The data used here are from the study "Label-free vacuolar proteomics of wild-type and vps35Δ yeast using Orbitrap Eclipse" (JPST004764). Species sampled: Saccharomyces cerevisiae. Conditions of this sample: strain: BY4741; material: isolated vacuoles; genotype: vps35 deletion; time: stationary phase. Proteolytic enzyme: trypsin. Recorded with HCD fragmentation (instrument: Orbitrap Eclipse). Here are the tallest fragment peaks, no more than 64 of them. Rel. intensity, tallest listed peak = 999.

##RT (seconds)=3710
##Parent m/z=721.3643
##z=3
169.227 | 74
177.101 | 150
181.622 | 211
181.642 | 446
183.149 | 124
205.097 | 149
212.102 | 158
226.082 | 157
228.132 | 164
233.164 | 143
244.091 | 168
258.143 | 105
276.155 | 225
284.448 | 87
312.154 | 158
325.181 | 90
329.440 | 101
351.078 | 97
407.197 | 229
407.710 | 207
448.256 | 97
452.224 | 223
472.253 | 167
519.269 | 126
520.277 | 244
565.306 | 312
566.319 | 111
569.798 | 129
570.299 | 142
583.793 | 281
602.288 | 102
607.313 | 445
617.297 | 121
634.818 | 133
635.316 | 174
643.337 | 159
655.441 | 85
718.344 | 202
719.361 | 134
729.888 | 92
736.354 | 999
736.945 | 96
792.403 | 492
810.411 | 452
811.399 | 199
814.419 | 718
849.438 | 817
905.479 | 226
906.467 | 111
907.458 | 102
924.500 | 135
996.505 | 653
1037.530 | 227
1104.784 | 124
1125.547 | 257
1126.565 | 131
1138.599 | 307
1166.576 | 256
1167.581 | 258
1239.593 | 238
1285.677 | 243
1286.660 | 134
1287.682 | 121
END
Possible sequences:
  LNSHISGTINEFLESLMEK [0.99]
Monoisotopic mass: 2161.0725 Da | Mass error: -0.7 ppm | Intensity explained: 57% | Cleavages seen: 13 of 18 | Protein: Protein SEY1 (SEY1, Q99287) | Protein's organism: Saccharomyces cerevisiae | Observed mass: 2161.071 Da | Residues whose order the peaks leave open: L1-N2, S3-H4, S6-T8, E18-K19
Marked peaks:
* 276.155 = y2+
* 407.197 = y3+
* 520.277 = y4+
* 607.313 = y5+
* 736.354 = y6+
* 849.438 = y7+
* 996.505 = y8+
* 1125.547 = y9+
* 1239.593 = y10+
* 228.132 = b2+
* 452.224 = b4+
* 565.306 = b5+
* 810.411 = b8+
* 1037.530 = b10+
* 519.269 = b10++
* 1166.576 = b11+
* 583.793 = b11++
* 258.143 = y2-H2O+
* 718.344 = y6-H2O+
* 635.316 = b6-NH3+
* 792.403 = b8-H2O+
* 905.479 = b9-H2O+
* 906.467 = b9-NH3+
* 226.082 = int. NE-H2O
* 244.091 = int. NE
* 1167.581 = b11+ M+1